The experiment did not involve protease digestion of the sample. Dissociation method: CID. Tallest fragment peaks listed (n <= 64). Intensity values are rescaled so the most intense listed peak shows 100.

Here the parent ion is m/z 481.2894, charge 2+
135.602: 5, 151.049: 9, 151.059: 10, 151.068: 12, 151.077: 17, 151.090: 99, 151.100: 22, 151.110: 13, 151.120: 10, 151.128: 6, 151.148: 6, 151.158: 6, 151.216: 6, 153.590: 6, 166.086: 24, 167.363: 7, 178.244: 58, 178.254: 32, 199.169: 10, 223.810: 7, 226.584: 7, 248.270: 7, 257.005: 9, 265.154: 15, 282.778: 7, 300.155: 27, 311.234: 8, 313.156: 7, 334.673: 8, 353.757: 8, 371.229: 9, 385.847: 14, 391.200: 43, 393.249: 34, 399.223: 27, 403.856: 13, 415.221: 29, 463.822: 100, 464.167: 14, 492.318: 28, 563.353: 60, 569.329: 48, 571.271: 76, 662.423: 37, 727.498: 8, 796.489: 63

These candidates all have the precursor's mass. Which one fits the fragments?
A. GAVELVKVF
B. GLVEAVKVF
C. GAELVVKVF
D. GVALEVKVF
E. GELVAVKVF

E (GELVAVKVF).

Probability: 99%
Marked peaks:
* 166.086 = y1
* 265.154 = y2
* 300.155 = b3
* 371.229 = a4
* 393.249 = y3
* 399.223 = b4
* 492.318 = y4
* 563.353 = y5
* 569.329 = b6
* 662.423 = y6
* 796.489 = b8